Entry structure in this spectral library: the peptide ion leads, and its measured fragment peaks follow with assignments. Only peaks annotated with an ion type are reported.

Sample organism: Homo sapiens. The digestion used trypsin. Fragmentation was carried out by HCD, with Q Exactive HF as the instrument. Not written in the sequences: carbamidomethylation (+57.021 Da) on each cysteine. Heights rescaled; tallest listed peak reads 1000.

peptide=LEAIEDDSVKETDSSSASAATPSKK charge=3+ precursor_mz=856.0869
129.102=132 = y1-H2O
147.112=55 = y1
157.133=121 = internal-AI-CO
185.127=69 = internal-AI
215.139=616 = a2
243.134=989 = b2
313.188=148 = internal-PSK
314.170=1000 = b3
357.176=129 = internal-ATPS
399.260=249 = a4
427.258=108 = b4
459.293=469 = y4
560.343=130 = y5
631.378=189 = y6
702.417=191 = y7
775.374=92 = y23^3
789.447=409 = y8
797.892=120 = y16^2
860.482=168 = y9
890.943=115 = y18^2
947.516=163 = y10
948.482=140 = y19^2
1005.983=266 = y20^2
1034.547=98 = y11
1061.492=199 = y21-H2O^2
1070.499=585 = y21^2
1121.587=149 = y12
1127.050=270 = y22^2
1153.561=101 = y23-H2O^2
1162.565=554 = y23^2
1218.563=65 = y24-NH3^2
1227.094=106 = y24^2
1236.595=73 = y13
1337.645=106 = y14
1466.684=95 = y15
1594.763=63 = y16
Estimated confidence: 0.99